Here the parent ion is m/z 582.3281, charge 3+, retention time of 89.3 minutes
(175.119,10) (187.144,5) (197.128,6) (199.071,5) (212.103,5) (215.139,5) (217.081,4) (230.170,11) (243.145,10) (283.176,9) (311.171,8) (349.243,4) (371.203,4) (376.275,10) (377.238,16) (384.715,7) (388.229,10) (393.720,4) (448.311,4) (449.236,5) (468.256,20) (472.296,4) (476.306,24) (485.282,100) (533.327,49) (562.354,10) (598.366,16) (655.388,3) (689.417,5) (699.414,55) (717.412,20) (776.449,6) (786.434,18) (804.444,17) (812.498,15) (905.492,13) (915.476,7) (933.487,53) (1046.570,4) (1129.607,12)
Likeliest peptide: (tmt)-FVGPSSEITIPGGVR (0.99)
PTMs: a TMT 6/10/11-plex tag on the N-terminus; Monoisotopic mass: 1743.9722 Da; Error: -5.6 ppm; Intensity explained: 91%; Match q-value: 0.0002
What each peak is: 175.119 is y1; 388.229 is y4; 485.282 is y5; 243.145 is y5(2+); 598.366 is y6; 699.414 is y7; 812.498 is y8; 377.238 is b1; 476.306 is b2; 533.327 is b3; 717.412 is b5; 804.444 is b6; 933.487 is b7; 1046.570 is b8; 371.203 is y4-NH3; 468.256 is y5-NH3; 786.434 is b6-H2O; 915.476 is b7-H2O; 1129.607 is b9-H2O; 349.243 is a1; 448.311 is a2; 689.417 is a5; 776.449 is a6; 905.492 is a7; 187.144 is internal IT-CO; 197.128 is internal IT-H2O; 199.071 is internal SE-H2O; 212.103 is internal PGG; 215.139 is internal IT; 217.081 is internal SE; 311.171 is internal PGGV; 230.170 is tag ion

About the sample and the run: Source organism: Drosophila melanogaster. enzyme=trypsin. Acquisition details: instrument Orbitrap Fusion, fragmentation HCD.